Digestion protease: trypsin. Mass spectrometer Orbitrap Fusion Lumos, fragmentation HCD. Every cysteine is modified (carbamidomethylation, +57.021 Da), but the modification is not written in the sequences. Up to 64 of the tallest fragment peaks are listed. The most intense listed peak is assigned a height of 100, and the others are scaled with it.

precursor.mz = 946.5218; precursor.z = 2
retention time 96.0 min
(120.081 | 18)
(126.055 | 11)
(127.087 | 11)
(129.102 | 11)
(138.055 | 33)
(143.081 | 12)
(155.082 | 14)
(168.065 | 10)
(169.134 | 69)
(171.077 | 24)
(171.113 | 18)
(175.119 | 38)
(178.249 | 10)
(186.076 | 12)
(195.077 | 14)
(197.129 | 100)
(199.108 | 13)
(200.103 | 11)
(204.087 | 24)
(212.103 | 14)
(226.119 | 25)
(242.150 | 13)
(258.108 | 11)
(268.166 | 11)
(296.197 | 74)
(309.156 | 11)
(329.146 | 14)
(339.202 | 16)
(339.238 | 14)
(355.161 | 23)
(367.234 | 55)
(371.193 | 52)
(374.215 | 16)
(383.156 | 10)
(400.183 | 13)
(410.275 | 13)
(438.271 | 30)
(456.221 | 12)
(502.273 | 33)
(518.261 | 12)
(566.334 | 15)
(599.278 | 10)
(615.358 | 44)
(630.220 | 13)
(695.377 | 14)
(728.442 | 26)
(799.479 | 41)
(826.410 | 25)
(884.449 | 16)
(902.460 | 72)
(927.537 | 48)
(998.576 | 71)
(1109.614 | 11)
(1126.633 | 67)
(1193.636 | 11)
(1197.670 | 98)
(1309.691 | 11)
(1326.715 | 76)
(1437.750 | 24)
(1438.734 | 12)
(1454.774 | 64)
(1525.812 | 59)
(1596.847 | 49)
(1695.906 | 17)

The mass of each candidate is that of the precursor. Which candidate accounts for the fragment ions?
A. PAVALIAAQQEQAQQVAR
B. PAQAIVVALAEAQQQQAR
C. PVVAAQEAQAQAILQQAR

C

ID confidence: high, 99%
Identified fragments: 175.119 y1, 374.215 y3, 502.273 y4, 615.358 y5, 728.442 y6, 799.479 y7, 927.537 y8, 998.576 y9, 1126.633 y10, 1197.670 y11, 1326.715 y12, 1454.774 y13, 1525.812 y14, 1596.847 y15, 1695.906 y16, 197.129 b2, 296.197 b3, 367.234 b4, 438.271 b5, 566.334 b6, 695.377 b7, 1109.614 y10-NH3, 1309.691 y12-NH3, 1437.750 y13-NH3, 169.134 a2, 339.238 a4, 410.275 a5, 143.081 internal AA, 171.113 internal VA, 200.103 internal AQ, 242.150 internal LQ, 258.108 internal QE, 329.146 internal AQE, 400.183 internal AAQE